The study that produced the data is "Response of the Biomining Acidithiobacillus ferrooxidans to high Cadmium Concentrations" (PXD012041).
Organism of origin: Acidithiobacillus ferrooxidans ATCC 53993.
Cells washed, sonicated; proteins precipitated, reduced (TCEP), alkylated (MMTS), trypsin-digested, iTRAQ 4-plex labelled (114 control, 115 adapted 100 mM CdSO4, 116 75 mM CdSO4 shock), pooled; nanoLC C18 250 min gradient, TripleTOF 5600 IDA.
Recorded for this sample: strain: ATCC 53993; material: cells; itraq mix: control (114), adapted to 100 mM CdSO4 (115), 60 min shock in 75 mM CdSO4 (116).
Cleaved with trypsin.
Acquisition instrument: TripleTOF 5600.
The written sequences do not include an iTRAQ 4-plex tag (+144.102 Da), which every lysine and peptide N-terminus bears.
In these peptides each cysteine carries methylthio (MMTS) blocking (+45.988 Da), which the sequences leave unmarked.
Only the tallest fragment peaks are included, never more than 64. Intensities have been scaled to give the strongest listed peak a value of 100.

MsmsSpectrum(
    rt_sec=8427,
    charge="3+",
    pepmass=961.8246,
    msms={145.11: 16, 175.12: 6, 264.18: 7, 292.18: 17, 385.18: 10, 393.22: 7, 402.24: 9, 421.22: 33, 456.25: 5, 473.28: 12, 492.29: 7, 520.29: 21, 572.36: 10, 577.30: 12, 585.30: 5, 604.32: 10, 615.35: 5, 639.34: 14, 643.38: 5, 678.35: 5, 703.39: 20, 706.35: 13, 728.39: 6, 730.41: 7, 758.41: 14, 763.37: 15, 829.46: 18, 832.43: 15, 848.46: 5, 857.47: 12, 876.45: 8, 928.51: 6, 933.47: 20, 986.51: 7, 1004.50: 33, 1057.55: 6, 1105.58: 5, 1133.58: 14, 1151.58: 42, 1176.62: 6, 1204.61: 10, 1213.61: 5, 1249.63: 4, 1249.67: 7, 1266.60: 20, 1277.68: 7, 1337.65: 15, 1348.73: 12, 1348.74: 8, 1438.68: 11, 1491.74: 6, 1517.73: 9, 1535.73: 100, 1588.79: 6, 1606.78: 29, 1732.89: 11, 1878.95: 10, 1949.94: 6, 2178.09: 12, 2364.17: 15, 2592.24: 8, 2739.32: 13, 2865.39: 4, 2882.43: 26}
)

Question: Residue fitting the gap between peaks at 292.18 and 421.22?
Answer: A residue mass of 129.04, that of glutamate (E), matches the observed gap of 129.04.

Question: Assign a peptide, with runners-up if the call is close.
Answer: FEVGEGIEKAPTADFATEVMAQVR [high]

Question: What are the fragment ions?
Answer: 175.12 (y1) | 264.18 (a1) | 292.18 (b1) | 393.22 (a2) | 402.24 (y3) | 421.22 (b2) | 456.25 (y4-NH3) | 473.28 (y4) | 492.29 (a3) | 520.29 (b3) | 577.30 (b4) | 604.32 (y5) | 639.34 (b9(2+)) | 678.35 (a5) | 703.39 (y6) | 706.35 (b5) | 763.37 (b6) | 832.43 (y7) | 876.45 (b7) | 933.47 (y8) | 986.51 (y9-H2O) | 1004.50 (y9) | 1133.58 (y10-H2O) | 1151.58 (y10) | 1266.60 (y11) | 1277.68 (b9) | 1337.65 (y12) | 1348.74 (b10) | 1438.68 (y13) | 1517.73 (y14-H2O) | 1535.73 (y14) | 1588.79 (y15-H2O) | 1606.78 (y15) | 1732.89 (b14) | 1878.95 (y16) | 2178.09 (y19) | 2364.17 (y21) | 2592.24 (b22-H2O)

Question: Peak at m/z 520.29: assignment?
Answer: The peak at m/z 520.29 is assigned to b3, which represents the first 3 residues (FEV), charge 1+.

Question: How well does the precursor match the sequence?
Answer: The calculated m/z is 961.8315, so the error is -7.2 ppm.

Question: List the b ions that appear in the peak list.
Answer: b1, b2, b3, b4, b5, b6, b7, b9, b10 and b14.